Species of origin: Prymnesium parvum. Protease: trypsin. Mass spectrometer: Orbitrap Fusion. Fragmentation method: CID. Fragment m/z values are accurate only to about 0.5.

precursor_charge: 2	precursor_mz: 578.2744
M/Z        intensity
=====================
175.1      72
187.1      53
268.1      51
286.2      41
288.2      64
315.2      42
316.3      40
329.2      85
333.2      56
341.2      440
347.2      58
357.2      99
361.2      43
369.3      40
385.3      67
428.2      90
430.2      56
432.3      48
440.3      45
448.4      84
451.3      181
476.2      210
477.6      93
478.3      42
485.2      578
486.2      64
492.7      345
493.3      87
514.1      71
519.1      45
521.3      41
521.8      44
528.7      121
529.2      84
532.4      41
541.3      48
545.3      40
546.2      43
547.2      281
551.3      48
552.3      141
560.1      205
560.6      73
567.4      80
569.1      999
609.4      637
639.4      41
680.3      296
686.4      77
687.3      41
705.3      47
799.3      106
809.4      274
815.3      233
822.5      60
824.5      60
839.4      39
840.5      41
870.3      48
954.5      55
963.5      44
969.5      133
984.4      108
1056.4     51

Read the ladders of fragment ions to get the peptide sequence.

The precursor at m/z 578.2744 with charge 2+ has a neutral mass of 1154.534 Da.

Reading the y ions from the C-terminus, with water plus a proton (19.018) as the start:
y1 175.1: +156.1 = R
y2 288.2: +113.1 = L/I
y3 451.3: +163.1 = Y
y4 552.3: +101.0 = T
y5 609.4: +57.1 = G
y6 680.3: +70.9 = A
y7 809.4: +129.1 = E
y8 969.5: +160.1 = C(+57.02)
y9 1056.4: +86.9 = S
End of the y ladder to MH+: 99.1 = V

b ions: N-terminus first, starting mass one proton (1.007):
b? 187.1: +186.1 = maybe W, or A + D, or E + G, or S + V; order not shown
b? 347.2: +160.1 = C(+57.02)
b? 476.2: +129.0 = E
b? 547.2: +71.0 = A
b? 705.3: +158.1 = maybe A + S, or G + T; order not shown
Final b -> MH+ less water: 432.2 = unidentified residues

The matching peptide is VSC[Carbamidomethyl]EAGTYIR; 1154.539 Da is its calculated mass. The mass differences alone cannot distinguish L from I.

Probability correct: 0.99
Annotation: 175.1 y1, 187.1 b2, 288.2 y2, 329.2 b3-H2O, 347.2 b3, 451.3 y3, 476.2 b4, 485.2 y8++, 528.7 y9++, 529.2 b5-H2O, 547.2 b5, 552.3 y4, 569.1 p-H2O++, 609.4 y5, 680.3 y6, 705.3 b7, 809.4 y7, 963.5 b9-H2O, 969.5 y8, 1056.4 y9